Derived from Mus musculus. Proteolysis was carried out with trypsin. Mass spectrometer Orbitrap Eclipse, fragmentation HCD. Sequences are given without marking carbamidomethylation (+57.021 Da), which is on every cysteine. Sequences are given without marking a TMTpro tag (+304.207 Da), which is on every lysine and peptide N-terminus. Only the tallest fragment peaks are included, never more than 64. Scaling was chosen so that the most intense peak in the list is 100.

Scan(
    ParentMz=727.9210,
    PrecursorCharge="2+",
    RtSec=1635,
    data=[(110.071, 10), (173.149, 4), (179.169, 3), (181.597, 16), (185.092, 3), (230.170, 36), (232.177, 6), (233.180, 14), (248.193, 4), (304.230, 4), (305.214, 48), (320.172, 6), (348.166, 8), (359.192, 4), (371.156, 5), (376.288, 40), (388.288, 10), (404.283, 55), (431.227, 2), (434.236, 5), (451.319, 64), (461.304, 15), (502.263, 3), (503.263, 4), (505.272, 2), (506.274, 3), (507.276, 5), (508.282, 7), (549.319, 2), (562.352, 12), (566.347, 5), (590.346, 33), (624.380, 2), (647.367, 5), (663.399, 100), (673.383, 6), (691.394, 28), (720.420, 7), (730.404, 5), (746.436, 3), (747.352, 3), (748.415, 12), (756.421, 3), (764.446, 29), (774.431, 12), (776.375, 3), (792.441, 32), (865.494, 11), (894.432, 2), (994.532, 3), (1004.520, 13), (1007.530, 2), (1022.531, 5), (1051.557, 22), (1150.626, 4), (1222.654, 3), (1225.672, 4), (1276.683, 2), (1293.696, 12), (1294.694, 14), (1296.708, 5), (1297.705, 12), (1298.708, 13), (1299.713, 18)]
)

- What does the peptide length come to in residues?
  It has 8 residues.

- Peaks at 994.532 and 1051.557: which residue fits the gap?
  The two peaks differ by 57.025; this matches glycine (G), residue mass 57.021.

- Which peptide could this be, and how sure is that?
  VGETTPDK (prob. 99%)

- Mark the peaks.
  305.21	tag ion
376.29	a1
404.28	b1
451.32	y1
461.30	b2
549.32	y2-17
562.35	a3
566.35	y2
590.35	b3
663.40	y3
673.38	b4-18
691.39	b4
746.44	y4-18
764.45	y4
774.43	b5-18
792.44	b5
865.49	y5
994.53	y6
1004.52	b7
1051.56	y7

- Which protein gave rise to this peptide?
  NADH dehydrogenase [ubiquinone] flavoprotein 2, mitochondrial (Ndufv2, Q9D6J6), residues 159 to 166.